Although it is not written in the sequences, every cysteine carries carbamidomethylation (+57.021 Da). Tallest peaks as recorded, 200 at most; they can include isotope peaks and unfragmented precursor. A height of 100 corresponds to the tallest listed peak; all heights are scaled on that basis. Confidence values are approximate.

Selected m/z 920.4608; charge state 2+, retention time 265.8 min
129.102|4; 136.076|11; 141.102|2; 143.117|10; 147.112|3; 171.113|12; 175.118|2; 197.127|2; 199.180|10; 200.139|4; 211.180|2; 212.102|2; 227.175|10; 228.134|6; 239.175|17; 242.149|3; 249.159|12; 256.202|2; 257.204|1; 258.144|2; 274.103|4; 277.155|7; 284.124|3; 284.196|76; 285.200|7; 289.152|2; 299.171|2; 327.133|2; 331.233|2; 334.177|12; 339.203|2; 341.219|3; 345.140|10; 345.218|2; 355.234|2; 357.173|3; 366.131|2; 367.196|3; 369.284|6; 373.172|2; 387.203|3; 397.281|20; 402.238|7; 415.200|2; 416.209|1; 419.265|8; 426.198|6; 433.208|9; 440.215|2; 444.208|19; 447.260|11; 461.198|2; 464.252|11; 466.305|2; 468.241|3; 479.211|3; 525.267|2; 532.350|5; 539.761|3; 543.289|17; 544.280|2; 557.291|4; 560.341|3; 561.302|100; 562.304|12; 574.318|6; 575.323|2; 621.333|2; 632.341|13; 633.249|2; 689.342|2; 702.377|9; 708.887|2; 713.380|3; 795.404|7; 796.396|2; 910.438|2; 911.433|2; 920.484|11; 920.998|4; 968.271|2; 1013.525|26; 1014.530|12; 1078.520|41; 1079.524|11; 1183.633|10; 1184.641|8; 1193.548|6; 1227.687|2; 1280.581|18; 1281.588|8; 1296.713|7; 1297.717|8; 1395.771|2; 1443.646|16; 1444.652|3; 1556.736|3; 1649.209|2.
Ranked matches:
1) GLILYSDPADYAPPGYK (prob. 99%)
Modified residues: none
Monoisotopic mass: 1838.9091 Da
Precursor mass error: -1.1 ppm
Order not shown by the fragments: G1-L2, P8-A9, G15-Y16
Assigned peaks: 129.102 is y1-18; 136.076 is immonium Y; 143.117 is a2; 147.112 is y1; 171.113 is b2; 199.180 is LI-28 internal; 227.175 is LI internal; 249.159 is LY-28 internal; 256.202 is a3; 277.155 is LY internal; 284.124 is DPA internal; 284.196 is b3; 285.200 is b3+i; 366.131 is YSD internal; 367.196 is y3; 369.284 is a4; 397.281 is b4; 415.200 is PPGY internal; 464.252 is y4; 479.211 is LYSD internal; 532.350 is a5; 539.761 is y10^2; 544.280 is y5-17; 560.341 is b5; 561.302 is y5; 562.304 is y5+i; 632.341 is y6; 795.404 is y7; 910.438 is y8; 1078.520 is y10; 1079.524 is y10+i; 1193.548 is y11; 1280.581 is y12; 1281.588 is y12+i; 1443.646 is y13; 1444.652 is y13+i; 1556.736 is y14
Likely co-fragmented peptide: VSDAAVIGIPNIDGGELAK/2 at m/z 920.00, with 331.233 is y3; 373.172 is b4; 444.208 is b5; 574.318 is y6; 713.380 is b8; 1013.525 is y10; 1183.633 is y12; 1296.713 is y13

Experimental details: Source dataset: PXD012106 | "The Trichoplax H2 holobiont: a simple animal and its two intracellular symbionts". Taxon: Trichoplax sp. H2. Experimental condition: material: whole animals. Digestion was done with trypsin. Setup: Q Exactive, HCD.